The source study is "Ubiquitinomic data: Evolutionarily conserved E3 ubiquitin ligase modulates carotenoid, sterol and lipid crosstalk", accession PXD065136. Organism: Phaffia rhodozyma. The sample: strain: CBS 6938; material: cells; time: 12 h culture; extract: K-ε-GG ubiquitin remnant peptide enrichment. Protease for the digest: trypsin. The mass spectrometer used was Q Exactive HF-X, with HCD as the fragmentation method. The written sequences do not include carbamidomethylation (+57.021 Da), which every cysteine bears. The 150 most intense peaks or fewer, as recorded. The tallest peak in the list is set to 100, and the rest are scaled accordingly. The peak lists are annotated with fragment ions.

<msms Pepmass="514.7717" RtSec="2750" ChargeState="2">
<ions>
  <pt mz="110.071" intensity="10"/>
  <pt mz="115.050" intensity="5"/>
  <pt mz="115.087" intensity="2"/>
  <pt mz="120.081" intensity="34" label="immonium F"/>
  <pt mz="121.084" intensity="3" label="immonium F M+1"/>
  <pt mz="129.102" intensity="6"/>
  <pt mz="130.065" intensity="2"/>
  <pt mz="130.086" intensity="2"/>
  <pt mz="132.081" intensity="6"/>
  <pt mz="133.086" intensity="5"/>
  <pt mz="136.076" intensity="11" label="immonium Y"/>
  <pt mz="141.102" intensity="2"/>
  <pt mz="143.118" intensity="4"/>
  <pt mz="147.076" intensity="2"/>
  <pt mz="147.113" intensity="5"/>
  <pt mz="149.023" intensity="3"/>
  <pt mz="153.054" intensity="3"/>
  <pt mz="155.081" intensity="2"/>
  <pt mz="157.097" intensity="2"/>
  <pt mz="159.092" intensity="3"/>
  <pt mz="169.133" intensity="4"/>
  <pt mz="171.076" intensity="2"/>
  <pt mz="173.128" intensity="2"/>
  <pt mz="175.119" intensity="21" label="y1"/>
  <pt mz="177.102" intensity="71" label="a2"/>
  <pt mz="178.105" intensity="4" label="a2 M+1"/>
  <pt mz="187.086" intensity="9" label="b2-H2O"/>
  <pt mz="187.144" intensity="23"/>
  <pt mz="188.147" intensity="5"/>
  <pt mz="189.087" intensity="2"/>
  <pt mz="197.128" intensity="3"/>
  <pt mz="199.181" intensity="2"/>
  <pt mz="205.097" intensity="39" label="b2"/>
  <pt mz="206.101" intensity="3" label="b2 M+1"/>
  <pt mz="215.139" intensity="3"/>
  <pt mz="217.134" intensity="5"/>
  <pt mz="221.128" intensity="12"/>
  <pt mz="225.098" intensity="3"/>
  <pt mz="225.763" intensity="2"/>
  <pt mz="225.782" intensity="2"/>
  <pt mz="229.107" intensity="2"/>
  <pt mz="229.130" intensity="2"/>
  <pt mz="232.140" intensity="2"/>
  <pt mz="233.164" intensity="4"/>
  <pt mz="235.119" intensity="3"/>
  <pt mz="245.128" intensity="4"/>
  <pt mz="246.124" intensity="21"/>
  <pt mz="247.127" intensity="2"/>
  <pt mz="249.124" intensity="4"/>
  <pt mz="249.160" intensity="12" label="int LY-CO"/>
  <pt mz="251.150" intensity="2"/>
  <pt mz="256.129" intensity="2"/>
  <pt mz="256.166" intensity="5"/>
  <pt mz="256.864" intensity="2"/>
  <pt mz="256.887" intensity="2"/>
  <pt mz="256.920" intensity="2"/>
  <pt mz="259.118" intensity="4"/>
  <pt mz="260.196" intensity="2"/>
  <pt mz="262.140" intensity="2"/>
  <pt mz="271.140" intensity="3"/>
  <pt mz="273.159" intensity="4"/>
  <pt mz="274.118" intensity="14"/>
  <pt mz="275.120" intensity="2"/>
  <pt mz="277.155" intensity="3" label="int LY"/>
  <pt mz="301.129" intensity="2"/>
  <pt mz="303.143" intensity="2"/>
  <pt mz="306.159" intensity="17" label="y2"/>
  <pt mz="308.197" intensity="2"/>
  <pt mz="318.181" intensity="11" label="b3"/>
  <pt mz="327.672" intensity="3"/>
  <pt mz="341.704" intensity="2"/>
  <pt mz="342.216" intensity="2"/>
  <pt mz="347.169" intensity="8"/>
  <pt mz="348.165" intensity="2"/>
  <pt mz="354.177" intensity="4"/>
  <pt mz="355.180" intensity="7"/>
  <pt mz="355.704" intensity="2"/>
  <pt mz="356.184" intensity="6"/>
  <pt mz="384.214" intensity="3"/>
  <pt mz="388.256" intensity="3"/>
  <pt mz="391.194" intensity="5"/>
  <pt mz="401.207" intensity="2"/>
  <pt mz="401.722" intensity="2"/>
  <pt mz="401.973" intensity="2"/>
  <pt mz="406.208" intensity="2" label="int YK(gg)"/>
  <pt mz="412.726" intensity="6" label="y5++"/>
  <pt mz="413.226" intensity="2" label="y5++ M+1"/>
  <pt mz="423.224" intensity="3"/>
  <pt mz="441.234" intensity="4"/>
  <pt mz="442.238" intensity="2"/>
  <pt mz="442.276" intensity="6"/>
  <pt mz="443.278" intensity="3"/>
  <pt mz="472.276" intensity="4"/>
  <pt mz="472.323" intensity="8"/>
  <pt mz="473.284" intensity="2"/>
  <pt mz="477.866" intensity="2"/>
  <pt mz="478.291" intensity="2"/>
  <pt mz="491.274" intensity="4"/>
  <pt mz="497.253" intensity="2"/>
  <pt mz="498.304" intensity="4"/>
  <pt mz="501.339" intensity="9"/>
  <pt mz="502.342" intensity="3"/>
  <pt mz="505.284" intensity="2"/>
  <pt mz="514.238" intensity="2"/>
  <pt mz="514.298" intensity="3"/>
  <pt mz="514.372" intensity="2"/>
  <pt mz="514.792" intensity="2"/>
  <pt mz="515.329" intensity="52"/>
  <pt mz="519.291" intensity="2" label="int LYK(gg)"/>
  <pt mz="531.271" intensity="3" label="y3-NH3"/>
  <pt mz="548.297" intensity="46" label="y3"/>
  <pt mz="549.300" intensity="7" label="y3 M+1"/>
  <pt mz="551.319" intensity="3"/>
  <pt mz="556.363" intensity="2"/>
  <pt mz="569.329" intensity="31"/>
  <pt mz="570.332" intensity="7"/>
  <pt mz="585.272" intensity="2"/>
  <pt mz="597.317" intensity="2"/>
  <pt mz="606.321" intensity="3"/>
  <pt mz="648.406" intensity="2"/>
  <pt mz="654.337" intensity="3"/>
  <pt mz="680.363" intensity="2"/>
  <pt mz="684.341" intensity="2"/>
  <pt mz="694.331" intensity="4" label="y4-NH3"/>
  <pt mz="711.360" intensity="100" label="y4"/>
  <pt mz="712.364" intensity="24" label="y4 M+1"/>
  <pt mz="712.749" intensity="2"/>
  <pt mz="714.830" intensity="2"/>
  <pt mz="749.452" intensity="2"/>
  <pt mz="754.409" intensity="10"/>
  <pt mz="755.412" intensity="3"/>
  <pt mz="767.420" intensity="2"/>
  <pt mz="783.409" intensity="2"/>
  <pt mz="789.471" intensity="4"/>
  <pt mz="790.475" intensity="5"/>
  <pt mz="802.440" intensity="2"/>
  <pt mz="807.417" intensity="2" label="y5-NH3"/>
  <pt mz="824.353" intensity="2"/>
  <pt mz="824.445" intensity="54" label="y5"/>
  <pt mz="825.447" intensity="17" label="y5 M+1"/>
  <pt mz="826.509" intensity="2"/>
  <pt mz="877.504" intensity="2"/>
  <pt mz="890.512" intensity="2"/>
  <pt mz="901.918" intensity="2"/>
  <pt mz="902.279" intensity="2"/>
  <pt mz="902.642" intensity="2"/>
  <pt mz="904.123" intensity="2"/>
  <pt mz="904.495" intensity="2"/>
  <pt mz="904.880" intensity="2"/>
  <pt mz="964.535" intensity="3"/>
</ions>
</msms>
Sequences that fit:
- GFLYK(gg)MR (0.99)
Formula: C47H73N13O11S; Calculated monoisotopic mass: 1027.5273 Da; Share of listed intensity explained: 50%; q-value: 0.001; From protein: Alpha-1,3-glucosyltransferase (A0A0F7SYB2); Protein's organism: Phaffia rhodozyma; Observed mass: 1027.529 Da